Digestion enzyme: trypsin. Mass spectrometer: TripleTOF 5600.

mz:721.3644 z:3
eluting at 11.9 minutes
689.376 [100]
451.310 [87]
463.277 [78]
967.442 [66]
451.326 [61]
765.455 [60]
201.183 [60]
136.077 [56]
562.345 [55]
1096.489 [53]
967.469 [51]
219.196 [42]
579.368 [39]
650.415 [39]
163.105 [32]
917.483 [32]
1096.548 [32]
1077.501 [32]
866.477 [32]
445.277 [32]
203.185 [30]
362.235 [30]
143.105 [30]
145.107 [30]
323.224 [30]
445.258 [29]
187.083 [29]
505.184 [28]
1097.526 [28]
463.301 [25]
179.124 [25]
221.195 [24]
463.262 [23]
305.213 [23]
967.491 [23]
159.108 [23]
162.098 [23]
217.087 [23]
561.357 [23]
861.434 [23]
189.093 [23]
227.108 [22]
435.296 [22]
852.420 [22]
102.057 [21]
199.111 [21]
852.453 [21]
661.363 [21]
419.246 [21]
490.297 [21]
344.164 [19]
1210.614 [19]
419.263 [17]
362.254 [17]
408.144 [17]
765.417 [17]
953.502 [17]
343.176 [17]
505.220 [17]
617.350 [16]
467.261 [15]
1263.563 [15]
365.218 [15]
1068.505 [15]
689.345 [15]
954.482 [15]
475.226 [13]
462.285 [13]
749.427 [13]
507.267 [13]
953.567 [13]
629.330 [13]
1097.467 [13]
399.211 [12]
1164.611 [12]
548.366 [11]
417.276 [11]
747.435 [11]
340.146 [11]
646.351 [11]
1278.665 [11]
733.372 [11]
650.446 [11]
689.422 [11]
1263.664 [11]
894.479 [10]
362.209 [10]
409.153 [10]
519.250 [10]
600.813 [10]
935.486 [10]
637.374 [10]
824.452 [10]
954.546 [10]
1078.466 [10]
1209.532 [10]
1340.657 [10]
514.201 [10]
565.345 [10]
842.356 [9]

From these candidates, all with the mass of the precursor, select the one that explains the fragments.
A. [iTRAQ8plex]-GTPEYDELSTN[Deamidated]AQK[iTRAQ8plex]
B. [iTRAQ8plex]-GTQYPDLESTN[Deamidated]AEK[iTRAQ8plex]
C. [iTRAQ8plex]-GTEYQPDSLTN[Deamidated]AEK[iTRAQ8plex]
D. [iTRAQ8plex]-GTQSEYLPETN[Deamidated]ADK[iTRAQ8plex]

A, which is [iTRAQ8plex]-GTPEYDELSTN[Deamidated]AQK[iTRAQ8plex].

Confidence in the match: probable
Fragment matches:
- y1, 451.326
- y2, 579.368
- y3, 650.415
- y4, 765.455
- y5, 866.477
- y6, 953.502
- b1, 362.235
- b2, 463.277
- b4, 689.376
- b5, 852.453
- b6, 967.469
- b7, 1096.489
- y2-17, 562.345
- y4-18, 747.435
- b2-18, 445.277
- immonium Y, 136.077
- intact tag, 305.213